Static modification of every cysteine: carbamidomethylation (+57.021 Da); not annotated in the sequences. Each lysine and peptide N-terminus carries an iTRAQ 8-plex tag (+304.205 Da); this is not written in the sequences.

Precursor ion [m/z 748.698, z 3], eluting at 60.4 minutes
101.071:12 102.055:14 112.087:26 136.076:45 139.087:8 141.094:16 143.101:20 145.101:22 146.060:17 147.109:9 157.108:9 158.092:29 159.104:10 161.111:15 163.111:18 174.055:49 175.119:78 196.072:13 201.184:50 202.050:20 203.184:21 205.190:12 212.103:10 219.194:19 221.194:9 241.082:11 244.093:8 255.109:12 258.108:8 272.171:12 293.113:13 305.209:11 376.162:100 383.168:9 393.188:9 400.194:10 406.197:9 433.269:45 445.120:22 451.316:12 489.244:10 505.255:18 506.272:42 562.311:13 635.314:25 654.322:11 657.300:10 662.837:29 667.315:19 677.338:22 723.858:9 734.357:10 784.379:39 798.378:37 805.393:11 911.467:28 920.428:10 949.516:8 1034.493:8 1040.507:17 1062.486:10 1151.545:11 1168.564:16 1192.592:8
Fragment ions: 101.071 is immonium Q; 102.055 is immonium E; 112.087 is immonium R-NH3; 136.076 is immonium Y; 157.108 is y1-H2O; 158.092 is y1-NH3; 175.119 is y1; 244.093 is internal DGA; 258.108 is internal QE; 293.113 is internal YE; 305.209 is intact tag; 376.162 is y2-NH3; 393.188 is y2; 400.194 is internal DRQ; 406.197 is internal ELY; 433.269 is b1; 489.244 is y3-NH3; 506.272 is y3; 562.311 is b2; 635.314 is y4; 654.322 is y9-NH3^2+; 662.837 is y9^2+; 667.315 is b9^2+; 677.338 is b3; 723.858 is b10^2+; 734.357 is b4; 784.379 is y12^2+; 798.378 is y5; 805.393 is b5; 911.467 is y6; 920.428 is b6; 1040.507 is y7; 1151.545 is y8-NH3; 1168.564 is y8
Best hit: QEDGADRQELYELW(+31.99)R - 90%
Matched intensity: 62%; Cleavages seen: 14 of 14; Protein match: SKI3 subunit of superkiller complex (Skic3, D3ZL50); Position in protein: 147-161; Precursor neutral mass: 2243.072 Da; Stretches of unproven order: none

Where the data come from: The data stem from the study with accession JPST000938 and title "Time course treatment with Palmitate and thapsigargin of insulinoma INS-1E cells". Origin (species): Rattus rattus. The sample: material: INS-1E insulinoma cells; strain: INS-1E. The protease here was trypsin. Mass spectrometer LTQ Orbitrap Velos, fragmentation HCD.